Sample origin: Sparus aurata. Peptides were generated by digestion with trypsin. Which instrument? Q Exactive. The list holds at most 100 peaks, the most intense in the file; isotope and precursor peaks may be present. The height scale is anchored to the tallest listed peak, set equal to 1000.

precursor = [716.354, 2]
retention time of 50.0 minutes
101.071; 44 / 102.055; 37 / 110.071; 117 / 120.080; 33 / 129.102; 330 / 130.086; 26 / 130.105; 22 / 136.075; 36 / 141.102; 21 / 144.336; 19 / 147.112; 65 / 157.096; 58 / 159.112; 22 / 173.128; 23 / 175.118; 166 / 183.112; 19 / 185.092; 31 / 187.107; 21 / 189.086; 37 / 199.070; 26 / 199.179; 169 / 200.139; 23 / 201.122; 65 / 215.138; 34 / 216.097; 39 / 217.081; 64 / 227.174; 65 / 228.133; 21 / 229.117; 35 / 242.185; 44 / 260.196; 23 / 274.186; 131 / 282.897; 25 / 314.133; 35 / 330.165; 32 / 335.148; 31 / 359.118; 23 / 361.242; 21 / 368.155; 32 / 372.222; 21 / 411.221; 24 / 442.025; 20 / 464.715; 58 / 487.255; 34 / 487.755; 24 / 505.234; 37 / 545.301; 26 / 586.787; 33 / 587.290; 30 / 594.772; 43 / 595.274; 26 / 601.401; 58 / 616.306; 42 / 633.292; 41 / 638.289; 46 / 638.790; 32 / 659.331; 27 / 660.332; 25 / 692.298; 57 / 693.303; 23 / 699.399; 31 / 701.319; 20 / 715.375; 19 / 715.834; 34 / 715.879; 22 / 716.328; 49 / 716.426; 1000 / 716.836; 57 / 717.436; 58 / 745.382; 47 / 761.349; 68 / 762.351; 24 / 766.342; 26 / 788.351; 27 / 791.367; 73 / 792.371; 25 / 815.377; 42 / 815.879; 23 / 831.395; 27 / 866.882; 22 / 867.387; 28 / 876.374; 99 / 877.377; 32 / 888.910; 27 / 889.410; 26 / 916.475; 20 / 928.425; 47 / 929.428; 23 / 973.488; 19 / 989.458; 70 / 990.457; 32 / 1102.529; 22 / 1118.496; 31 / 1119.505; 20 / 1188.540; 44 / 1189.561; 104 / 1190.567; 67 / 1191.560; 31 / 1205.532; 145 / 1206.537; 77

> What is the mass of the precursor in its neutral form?
The value is 1430.693 Da, the product of (m/z − 1.00728) and 2.

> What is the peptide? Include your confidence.
LLSELDQQSNER (confidence 90%)

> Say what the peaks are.
175.118 = y1 +R | 505.234 = y4 +SNE | 633.292 = y5 +Q | 761.349 = y6 +Q | 876.374 = y7 +D | 989.458 = y8 +L | 1118.496 = y9 +E | 1205.532 = y10 +S | 227.174 = b2 +LL | 199.179 = a2 | 330.165 = int(LSE) | 101.071 = imm(Q) | 102.055 = imm(E) | 762.351 = y6 M+1 | 877.377 = y7 M+1 | 990.457 = y8 M+1 | 1119.505 = y9 M+1 | 1206.537 = y10 M+1

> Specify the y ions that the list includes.
y1, y4, y5, y6, y7, y8, y9 and y10.

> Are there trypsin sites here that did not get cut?
None.